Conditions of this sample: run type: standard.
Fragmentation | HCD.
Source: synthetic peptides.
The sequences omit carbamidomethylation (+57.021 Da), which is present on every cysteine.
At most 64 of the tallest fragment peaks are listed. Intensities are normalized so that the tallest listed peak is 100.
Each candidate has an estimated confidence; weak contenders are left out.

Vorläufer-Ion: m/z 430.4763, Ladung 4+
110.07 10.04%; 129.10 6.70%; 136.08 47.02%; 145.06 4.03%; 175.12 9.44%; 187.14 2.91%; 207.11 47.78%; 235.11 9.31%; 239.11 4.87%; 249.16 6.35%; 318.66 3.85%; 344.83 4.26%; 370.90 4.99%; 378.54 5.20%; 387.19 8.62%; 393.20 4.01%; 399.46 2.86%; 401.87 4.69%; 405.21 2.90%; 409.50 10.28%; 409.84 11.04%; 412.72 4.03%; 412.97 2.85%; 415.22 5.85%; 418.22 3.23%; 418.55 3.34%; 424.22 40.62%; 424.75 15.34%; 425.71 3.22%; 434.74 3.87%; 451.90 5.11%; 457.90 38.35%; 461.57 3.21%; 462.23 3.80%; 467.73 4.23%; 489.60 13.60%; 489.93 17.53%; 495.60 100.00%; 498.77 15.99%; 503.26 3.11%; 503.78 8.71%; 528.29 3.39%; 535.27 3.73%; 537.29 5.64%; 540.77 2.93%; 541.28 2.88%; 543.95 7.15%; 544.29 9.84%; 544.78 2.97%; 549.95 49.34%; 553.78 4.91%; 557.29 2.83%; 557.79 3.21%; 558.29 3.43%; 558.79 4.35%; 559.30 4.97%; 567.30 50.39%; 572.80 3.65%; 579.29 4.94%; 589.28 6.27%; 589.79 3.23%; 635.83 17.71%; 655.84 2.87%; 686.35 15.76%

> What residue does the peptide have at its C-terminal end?
The residue is arginine (R).

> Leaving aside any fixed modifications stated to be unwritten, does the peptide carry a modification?
Negative.

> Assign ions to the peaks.
175.12 is y1, 462.23 is y4, 434.74 is y7²⁺, 498.77 is y8²⁺, 567.30 is y9²⁺, 378.54 is y9³⁺, 635.83 is y10²⁺, 424.22 is y10³⁺, 686.35 is y11²⁺, 457.90 is y11³⁺, 495.60 is y12³⁺, 549.95 is y13³⁺, 412.72 is y13⁴⁺, 235.11 is b2, 558.29 is y9-H2O²⁺, 558.79 is y9-NH3²⁺, 207.11 is a2, 239.11 is internal TH, 110.07 is Imm-H, 136.08 is Imm-Y, 412.97 is y13⁴⁺ M+1

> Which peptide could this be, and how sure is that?
AYLTHHQRIHTGER
Probability correct: 0.99